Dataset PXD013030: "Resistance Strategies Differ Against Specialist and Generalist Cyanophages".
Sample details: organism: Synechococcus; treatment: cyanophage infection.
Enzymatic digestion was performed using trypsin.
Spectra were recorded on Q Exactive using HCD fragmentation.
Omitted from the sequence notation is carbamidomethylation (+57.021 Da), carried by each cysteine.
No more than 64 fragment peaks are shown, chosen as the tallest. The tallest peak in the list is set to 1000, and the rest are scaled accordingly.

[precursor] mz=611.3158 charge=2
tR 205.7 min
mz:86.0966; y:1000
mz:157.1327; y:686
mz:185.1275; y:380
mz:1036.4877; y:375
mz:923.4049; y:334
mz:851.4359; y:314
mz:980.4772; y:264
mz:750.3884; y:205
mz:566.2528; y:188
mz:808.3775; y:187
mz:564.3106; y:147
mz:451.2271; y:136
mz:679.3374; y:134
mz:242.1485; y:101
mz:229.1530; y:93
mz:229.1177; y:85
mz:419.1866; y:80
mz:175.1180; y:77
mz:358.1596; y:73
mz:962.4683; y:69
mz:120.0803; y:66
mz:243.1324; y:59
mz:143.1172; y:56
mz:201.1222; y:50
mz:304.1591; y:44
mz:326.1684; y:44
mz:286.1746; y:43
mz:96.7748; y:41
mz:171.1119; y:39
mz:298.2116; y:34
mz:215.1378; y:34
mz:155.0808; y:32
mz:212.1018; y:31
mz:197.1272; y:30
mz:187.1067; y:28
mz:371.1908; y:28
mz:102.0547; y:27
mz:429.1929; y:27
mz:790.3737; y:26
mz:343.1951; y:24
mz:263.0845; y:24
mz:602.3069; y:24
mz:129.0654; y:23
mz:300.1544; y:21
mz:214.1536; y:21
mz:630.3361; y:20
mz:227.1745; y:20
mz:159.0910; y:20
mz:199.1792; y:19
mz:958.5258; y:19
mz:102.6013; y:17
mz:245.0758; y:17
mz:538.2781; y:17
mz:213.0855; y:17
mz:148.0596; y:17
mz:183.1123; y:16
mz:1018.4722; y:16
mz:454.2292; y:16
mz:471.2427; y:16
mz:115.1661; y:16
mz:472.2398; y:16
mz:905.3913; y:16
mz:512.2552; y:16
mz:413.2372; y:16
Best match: AGIQ(deam)TWLFER [near certain]
Molecular formula: C57H84N14O16; Calculated mass: 1220.6190 Da; Bonds covered: 8 of 9; Order taken from the database: A1-G2
Assignments: y_1 = 175.1180; y_2 = 304.1591; y_3 = 451.2271; y_4 = 564.3106; y_5 = 750.3884; y_6 = 851.4359; y_7 = 980.4772; b_2 = 129.0654; b_3 = 242.1485; b_4 = 371.1908; b_5 = 472.2398; y_7-H2O = 962.4683; y_8-H2O++ = 538.2781; b_5-H2O = 454.2292; a_3 = 214.1536; a_4 = 343.1951; precursor-H2O++ = 602.3069; int. GI-CO = 143.1172; int. GI = 171.1119; int. IQ(deam)-CO = 215.1378; int. IQ(deam) = 243.1324; int. GIQ(deam) = 300.1544; imm. L/I = 86.0966; imm. E = 102.0547; imm. F = 120.0803; imm. W = 159.0910